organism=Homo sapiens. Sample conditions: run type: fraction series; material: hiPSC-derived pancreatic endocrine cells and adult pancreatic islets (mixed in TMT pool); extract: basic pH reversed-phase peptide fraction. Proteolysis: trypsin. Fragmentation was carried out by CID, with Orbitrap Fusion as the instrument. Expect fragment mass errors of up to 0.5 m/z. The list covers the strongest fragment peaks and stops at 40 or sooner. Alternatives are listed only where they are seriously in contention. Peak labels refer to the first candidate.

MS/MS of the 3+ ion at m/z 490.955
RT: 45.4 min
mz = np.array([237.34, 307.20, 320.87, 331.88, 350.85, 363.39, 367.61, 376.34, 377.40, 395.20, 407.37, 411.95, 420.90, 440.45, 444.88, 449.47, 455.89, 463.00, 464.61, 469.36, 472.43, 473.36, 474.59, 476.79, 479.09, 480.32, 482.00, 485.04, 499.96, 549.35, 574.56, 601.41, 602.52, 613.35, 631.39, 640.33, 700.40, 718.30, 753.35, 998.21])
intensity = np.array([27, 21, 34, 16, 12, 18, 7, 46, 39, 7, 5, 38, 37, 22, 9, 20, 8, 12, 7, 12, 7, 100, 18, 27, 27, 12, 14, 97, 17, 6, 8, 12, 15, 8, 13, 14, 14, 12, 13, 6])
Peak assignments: 473.36 = y2, 485.04 = prec-H2O³⁺, 376.34 = y1, 411.95 = b5-H2O²⁺, 420.90 = b5²⁺, 320.87 = b3²⁺, 237.34 = y2²⁺, 440.45 = b6-H2O²⁺, 307.20 = y4-H2O²⁺, 449.47 = b6²⁺, 499.96 = b7²⁺, 640.33 = b3, 700.40 = y5-H2O, 753.35 = b4, 631.39 = y4, 350.85 = y5-H2O²⁺, 718.30 = y5, 613.35 = y4-H2O, 574.56 = y3, 407.37 = y6-H2O²⁺
Best candidate: (tmt)-HLC(cam)ISGTPK(tmt) (firm, 99%)
Modified residues: a TMT 6/10/11-plex tag on the N-terminus, carbamidomethylation on C3 and a TMT 6/10/11-plex tag on K9
Theoretical neutral mass: 1469.8430 Da
Explained intensity: 67%
Bond coverage: 6 of 8
Protein's organism: Homo sapiens
Measured neutral mass: 1469.843 Da
Residues the ladder does not order: H1-C3